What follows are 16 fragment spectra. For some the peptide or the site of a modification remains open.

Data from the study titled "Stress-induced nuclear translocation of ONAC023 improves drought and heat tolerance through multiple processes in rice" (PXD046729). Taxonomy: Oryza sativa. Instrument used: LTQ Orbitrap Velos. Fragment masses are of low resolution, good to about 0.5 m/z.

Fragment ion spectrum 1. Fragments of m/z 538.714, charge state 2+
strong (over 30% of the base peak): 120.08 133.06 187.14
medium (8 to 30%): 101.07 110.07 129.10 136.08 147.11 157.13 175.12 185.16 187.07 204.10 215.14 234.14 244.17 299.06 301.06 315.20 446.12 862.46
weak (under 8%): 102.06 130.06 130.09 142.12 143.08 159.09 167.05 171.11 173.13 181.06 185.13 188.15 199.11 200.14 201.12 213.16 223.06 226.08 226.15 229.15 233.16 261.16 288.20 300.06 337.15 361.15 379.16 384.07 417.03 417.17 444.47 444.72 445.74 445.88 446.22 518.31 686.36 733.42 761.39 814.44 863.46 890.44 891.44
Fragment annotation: no assignments
Interpretation: not identified

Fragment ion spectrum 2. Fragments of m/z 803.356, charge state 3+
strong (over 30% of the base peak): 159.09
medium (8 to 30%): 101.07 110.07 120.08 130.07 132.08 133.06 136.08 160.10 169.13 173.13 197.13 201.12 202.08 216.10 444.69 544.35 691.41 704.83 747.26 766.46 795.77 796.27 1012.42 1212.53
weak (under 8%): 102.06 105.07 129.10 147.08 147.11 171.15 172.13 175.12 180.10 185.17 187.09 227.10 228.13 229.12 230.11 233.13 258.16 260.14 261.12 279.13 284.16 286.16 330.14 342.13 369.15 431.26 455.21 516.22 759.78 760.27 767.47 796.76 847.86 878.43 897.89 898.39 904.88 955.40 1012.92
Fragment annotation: no assignments
Interpretation: no reliable match

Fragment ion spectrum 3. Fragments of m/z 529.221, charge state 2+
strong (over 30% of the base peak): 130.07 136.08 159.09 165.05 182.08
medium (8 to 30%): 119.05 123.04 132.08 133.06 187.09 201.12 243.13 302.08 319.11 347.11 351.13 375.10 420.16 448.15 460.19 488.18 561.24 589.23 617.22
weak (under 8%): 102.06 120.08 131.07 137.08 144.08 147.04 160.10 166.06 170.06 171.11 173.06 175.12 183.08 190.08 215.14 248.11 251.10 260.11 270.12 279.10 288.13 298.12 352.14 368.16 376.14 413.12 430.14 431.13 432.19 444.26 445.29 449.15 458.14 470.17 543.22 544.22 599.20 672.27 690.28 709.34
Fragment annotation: no assignments
Interpretation: unidentified

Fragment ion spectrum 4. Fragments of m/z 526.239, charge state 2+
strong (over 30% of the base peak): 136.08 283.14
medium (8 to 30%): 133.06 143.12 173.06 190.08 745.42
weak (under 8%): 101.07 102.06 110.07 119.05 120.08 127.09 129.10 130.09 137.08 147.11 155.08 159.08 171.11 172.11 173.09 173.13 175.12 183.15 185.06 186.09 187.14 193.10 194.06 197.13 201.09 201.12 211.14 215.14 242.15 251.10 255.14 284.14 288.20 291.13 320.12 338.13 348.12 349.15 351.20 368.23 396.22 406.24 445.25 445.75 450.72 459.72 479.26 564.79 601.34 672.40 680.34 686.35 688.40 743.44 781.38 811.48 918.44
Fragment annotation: no assignments
Interpretation: unknown

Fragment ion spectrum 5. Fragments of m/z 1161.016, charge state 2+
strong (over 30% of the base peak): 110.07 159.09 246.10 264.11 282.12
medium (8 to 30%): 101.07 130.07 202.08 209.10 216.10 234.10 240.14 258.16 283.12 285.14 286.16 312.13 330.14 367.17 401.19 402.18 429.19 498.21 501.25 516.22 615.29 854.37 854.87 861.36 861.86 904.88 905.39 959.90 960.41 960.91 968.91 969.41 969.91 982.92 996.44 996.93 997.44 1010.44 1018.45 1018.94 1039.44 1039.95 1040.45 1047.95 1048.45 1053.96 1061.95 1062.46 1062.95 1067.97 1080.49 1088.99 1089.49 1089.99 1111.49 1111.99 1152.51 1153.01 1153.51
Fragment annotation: no assignments
Interpretation: not identified

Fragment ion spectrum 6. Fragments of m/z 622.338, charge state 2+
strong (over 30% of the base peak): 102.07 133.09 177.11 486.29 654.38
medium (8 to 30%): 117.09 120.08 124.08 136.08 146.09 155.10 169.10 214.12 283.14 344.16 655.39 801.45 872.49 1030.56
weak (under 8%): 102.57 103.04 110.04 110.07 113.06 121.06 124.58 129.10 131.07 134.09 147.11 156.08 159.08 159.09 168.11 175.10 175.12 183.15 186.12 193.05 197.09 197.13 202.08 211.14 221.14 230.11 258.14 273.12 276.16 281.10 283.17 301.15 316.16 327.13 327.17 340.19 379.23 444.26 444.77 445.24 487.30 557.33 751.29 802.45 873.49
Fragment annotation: no assignments
Interpretation: no peptide assigned

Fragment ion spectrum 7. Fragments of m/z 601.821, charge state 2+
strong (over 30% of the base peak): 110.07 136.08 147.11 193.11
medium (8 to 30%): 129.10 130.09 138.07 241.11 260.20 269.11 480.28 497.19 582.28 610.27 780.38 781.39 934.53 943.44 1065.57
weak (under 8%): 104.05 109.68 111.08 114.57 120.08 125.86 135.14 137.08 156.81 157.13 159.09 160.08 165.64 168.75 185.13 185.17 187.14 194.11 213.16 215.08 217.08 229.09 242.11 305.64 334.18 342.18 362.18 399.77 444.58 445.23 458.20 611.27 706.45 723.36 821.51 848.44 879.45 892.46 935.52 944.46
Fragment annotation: 147.11 y1+; 260.20 y2+; 610.27 y5+; 305.64 y5++; 723.36 y6+; 362.18 y6++; 480.28 b3+; 943.44 b7+; 129.10 y1-H2O+; 706.45 y6-NH3+; 934.53 y8-H3PO4+; 334.18 b2-H2O+; 110.07 immonium H; 611.27 y5+ isotope; 935.52 y8-H3PO4+ isotope; 944.46 b7+ isotope
Interpretation: [Acetyl]-QT[Phospho]KIHRGLK
Confidence in the match: very strong
Monoisotopic mass: 1201.6333 Da | Bond coverage: 4 of 8 | Order taken from the database: Q1-K3, H5-G7

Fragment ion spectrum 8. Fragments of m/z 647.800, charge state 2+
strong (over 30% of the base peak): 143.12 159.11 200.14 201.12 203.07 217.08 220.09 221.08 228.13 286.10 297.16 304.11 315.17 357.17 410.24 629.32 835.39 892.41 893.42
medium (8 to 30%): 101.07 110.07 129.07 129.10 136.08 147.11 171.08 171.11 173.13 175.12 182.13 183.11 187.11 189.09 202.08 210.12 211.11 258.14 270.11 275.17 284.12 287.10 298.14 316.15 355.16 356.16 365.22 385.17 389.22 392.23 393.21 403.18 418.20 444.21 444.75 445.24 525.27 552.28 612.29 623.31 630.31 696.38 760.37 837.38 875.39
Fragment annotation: no assignments
Interpretation: no peptide assigned

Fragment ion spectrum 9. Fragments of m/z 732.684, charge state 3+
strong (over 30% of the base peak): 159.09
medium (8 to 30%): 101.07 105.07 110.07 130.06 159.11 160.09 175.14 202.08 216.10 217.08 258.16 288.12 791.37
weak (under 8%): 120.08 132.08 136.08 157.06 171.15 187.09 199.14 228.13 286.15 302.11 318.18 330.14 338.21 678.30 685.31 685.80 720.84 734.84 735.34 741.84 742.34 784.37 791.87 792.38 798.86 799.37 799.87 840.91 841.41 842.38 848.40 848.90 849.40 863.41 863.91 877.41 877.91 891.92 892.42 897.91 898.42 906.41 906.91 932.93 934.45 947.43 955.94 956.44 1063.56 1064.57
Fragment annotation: no assignments
Interpretation: no confident match

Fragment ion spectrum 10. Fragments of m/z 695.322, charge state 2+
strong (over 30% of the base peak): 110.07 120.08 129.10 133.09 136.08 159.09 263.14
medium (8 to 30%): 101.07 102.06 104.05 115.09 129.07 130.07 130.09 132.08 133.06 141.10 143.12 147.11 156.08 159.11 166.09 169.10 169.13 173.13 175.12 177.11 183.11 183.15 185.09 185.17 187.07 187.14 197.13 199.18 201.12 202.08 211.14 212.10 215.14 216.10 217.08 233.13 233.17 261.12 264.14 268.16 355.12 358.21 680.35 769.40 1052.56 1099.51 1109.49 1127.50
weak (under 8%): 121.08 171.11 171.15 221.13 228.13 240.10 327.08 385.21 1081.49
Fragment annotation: no assignments
Interpretation: none found

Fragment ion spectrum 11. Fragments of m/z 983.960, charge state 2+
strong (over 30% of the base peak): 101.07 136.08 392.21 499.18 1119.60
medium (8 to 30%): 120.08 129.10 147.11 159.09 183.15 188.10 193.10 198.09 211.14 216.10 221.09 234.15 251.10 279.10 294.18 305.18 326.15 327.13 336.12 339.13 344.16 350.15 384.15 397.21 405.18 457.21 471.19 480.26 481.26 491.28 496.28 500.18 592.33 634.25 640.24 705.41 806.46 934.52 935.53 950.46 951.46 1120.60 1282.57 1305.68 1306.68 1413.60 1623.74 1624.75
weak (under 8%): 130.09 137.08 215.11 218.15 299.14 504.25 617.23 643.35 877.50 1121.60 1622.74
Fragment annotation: no assignments
Interpretation: unidentified

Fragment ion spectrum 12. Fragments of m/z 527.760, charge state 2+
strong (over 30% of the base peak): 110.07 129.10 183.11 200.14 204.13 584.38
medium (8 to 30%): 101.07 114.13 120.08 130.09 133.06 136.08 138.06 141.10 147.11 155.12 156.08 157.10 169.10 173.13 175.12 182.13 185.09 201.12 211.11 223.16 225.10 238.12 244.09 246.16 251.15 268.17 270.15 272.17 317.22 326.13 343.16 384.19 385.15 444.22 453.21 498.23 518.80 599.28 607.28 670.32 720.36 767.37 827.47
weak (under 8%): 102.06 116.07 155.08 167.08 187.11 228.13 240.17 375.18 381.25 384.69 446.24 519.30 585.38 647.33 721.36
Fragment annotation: no assignments
Interpretation: unknown

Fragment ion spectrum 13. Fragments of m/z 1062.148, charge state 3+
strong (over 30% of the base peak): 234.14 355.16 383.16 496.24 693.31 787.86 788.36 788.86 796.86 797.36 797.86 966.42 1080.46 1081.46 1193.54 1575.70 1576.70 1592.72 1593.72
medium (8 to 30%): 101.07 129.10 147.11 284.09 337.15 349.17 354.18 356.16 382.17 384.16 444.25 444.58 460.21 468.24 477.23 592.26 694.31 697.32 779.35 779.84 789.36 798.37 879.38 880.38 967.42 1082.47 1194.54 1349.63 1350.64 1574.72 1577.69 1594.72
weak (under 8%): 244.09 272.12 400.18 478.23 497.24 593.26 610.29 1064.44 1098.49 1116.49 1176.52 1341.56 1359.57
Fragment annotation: no assignments
Interpretation: no peptide assigned

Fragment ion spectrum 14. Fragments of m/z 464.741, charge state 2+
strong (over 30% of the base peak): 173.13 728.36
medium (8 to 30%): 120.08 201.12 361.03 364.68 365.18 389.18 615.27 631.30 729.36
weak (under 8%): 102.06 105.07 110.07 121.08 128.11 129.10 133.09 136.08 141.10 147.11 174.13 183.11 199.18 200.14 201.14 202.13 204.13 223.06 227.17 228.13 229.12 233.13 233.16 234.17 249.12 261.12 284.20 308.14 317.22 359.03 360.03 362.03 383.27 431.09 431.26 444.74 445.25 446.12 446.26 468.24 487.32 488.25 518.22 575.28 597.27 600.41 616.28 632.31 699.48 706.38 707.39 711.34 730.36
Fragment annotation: no assignments
Interpretation: unidentified

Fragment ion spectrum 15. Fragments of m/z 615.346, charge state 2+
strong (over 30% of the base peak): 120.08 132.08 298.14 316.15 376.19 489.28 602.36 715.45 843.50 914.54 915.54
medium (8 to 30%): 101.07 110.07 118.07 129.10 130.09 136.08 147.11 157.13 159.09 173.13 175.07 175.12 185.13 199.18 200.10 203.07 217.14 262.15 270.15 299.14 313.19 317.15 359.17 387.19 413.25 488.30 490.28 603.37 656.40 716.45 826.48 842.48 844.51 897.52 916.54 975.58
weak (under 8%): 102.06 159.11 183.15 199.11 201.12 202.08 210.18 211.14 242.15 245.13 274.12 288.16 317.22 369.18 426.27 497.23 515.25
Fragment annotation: 175.12 y1+; 288.16 y2+; 359.17 y3+; 602.36 y4+; 715.45 y5+; 843.50 y6+; 914.54 y7+; 157.13 y1-H2O+; 270.15 y2-H2O+; 826.48 y6-NH3+; 897.52 y7-NH3+; 210.18 b2-H2O+; 298.14 b3-NH3+; 369.18 b4-NH3+; 497.23 b5-NH3+; 842.48 a7+; 603.37 y4+ isotope; 716.45 y5+ isotope; 844.51 y6+ isotope; 915.54 y7+ isotope
Interpretation: VKSAKLY[Phospho]AIR as its M+1 isotope
Confidence in the match: very strong
Monoisotopic mass: 1227.6741 Da | Bond coverage: 7 of 9 | Order taken from the database: V1-S3

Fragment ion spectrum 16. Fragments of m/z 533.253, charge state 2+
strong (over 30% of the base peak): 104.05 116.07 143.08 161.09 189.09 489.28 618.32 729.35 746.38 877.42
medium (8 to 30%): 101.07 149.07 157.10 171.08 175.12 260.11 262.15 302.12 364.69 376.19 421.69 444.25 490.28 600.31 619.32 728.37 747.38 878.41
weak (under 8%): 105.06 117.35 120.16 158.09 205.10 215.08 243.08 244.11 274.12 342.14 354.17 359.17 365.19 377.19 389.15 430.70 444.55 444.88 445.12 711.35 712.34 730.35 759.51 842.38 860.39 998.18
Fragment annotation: no assignments
Interpretation: no peptide assigned